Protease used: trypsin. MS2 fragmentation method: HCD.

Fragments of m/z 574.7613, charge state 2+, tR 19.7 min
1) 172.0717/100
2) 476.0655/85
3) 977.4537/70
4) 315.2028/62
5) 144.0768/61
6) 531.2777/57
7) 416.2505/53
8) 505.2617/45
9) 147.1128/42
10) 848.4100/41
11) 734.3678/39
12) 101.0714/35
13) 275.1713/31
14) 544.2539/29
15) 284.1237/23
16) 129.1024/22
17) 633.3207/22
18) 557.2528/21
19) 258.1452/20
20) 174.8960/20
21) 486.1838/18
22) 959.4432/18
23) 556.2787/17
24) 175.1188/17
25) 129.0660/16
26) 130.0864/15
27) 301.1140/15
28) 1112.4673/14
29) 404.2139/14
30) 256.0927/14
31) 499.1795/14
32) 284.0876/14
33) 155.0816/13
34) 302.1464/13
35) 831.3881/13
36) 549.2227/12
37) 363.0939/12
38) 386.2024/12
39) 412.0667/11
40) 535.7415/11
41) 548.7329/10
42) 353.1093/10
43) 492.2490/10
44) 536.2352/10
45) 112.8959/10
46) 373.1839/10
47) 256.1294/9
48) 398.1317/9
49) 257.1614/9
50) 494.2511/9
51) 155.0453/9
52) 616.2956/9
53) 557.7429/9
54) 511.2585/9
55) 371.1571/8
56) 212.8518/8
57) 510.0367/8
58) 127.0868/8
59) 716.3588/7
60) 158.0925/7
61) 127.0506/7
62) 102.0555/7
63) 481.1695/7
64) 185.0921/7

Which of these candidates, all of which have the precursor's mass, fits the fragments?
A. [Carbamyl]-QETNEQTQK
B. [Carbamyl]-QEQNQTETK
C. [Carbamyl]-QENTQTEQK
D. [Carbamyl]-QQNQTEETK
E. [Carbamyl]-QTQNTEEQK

Answer: C
Counting the matched b and y ions gives 7 for A, 5 for B, 10 for C, 3 for D and 5 for E.

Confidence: 99%
Assigned peaks: [(101.0714, "imm Q"), (102.0555, "imm E"), (129.1024, "y1-H2O"), (130.0864, "y1-NH3"), (144.0768, "a1"), (147.1128, "y1"), (172.0717, "b1"), (257.1614, "y2-H2O"), (258.1452, "y2-NH3"), (275.1713, "y2"), (284.0876, "b2-NH3"), (301.1140, "b2"), (386.2024, "y3-H2O"), (398.1317, "b3-NH3"), (404.2139, "y3"), (499.1795, "b4-NH3"), (505.2617, "y4"), (616.2956, "y5-NH3"), (633.3207, "y5"), (716.3588, "y6-H2O"), (734.3678, "y6"), (831.3881, "y7-NH3"), (848.4100, "y7"), (959.4432, "y8-H2O"), (977.4537, "y8")]